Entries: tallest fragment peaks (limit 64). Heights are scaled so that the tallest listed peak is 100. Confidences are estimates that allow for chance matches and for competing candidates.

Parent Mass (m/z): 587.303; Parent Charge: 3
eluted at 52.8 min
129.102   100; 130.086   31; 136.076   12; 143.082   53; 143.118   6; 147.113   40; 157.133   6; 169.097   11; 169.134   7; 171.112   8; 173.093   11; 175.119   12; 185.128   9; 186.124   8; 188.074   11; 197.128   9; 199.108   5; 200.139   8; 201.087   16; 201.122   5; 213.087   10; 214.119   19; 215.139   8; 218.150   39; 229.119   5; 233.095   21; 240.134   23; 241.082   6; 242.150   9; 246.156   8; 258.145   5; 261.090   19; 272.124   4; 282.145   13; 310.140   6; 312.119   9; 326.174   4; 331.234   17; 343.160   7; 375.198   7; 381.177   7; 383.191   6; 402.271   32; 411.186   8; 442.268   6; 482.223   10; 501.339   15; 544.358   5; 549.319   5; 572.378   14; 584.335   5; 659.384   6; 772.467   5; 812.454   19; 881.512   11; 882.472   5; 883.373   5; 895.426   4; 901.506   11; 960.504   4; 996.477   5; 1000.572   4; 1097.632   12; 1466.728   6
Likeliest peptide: MEIDSSPVEIDQLKR
ID confidence: 90%
Close rivals: none close
PTMs: none; Elemental formula: C74H126N20O27S; Calculated mass: 1758.8822 Da; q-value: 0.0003; Stretches of unproven order: M1-E2, I3-S6, Q12-K14
Peaks accounted for: 175.12 is y1, 544.36 is y4, 659.38 is y5, 772.47 is y6, 901.51 is y7, 1000.57 is y8, 1097.63 is y9, 549.32 is y9^2, 261.09 is b2, 200.14 is y3-NH3^2, 233.10 is a2

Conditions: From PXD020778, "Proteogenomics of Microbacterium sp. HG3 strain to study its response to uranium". Sample: Microbacterium sp. Conditions of this sample: strain: HG3. Enzyme: trypsin. These spectra were measured on Q Exactive HF.